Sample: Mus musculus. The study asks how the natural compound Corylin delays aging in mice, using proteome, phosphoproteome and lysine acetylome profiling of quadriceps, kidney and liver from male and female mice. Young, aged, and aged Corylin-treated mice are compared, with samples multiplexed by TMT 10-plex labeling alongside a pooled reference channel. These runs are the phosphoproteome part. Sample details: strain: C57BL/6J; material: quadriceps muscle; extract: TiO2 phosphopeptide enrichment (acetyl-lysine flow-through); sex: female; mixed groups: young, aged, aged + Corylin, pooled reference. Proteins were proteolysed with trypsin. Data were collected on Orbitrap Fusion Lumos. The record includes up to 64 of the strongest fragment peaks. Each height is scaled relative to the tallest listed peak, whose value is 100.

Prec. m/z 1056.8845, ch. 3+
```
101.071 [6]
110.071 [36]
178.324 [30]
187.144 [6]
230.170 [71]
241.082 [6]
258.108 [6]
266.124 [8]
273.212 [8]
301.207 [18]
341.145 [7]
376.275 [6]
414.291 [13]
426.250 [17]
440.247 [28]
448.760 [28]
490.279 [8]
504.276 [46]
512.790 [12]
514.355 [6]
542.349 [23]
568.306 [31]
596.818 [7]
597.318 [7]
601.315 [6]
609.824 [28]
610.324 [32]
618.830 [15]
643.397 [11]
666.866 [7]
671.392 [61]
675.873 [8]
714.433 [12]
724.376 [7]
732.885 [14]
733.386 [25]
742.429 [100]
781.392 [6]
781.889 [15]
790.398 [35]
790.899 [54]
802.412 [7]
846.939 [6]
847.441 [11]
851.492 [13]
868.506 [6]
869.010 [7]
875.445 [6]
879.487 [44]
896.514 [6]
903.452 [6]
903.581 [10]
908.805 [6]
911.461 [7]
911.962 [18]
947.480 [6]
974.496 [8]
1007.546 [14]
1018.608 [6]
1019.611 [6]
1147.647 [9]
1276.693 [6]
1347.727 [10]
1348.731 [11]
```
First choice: [TMT6plex]-ALQEAHQQTLDDLQAEEDK[TMT6plex]VNTLT
Match confidence: very strong, 99%
PTMs: a TMT 6/10/11-plex tag on the N-terminus and a TMT 6/10/11-plex tag on K19; Molecular formula: C129[13C]8H224N34[15N]2O49; Theoretical neutral mass: 3167.6352 Da; Error: -1.1 ppm; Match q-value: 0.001; Cleavage: one end was not made by the enzyme; Stretches of unproven order: L10-D11, Q14-T24
Assignments: 742.429: b5, 230.170: cleaved tag, 671.392: b4, 790.899: b12^2 isotope, 504.276: b7^2, 879.487: b6, 110.071: imm(H), 790.398: b12^2, 610.324: b9-H2O^2 isotope, 568.306: b8^2, 609.824: b9-H2O^2, 440.247: b6^2, 542.349: b3, 301.207: b1, 618.830: b9^2, 781.889: b12-NH3^2, 732.885: b11^2, 1007.546: b7, 851.492: a6, 414.291: b2, 714.433: a5, 643.397: a4, 847.441: b13^2 isotope, 266.124: internal-HQ, 273.212: a1, 724.376: b11-NH3^2, 781.392: b12-H2O^2, 846.939: b13^2, 101.071: imm(Q), 514.355: a3, 258.108: internal-QE